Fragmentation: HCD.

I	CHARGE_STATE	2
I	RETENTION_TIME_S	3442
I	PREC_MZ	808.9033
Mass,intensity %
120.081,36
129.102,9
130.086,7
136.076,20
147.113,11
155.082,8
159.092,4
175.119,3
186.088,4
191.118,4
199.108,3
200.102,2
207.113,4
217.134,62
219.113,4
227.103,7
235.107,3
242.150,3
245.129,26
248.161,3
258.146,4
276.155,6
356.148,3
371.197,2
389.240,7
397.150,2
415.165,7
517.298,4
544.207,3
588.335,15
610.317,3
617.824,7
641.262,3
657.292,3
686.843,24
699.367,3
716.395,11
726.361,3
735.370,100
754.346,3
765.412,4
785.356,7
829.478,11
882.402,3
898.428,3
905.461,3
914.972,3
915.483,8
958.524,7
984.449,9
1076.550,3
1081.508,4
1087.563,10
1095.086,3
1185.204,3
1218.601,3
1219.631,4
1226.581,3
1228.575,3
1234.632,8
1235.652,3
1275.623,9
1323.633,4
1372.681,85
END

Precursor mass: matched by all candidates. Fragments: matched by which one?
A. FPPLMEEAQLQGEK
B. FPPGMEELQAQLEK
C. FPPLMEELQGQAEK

B
Matched ions (b and y): 7 for A, 16 for B and 7 for C.

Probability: 99%
Peak annotations: [(147.113, "y1"), (276.155, "y2"), (389.240, "y3"), (517.298, "y4"), (588.335, "y5"), (716.395, "y6"), (829.478, "y7"), (958.524, "y8"), (1087.563, "y9"), (1218.601, "y10"), (1275.623, "y11"), (1372.681, "y12"), (686.843, "y12++"), (735.370, "y13++"), (245.129, "b2"), (1228.575, "b11"), (129.102, "y1-H2O"), (130.086, "y1-NH3"), (258.146, "y2-H2O"), (699.367, "y6-NH3"), (726.361, "y13-H2O++"), (1323.633, "b12-H2O"), (217.134, "a2"), (155.082, "internal PG"), (200.102, "internal QA"), (242.150, "internal LQ"), (415.165, "internal PGME"), (544.207, "internal PGMEE"), (641.262, "internal PPGMEE"), (657.292, "internal PGMEEL"), (120.081, "Imm-F")]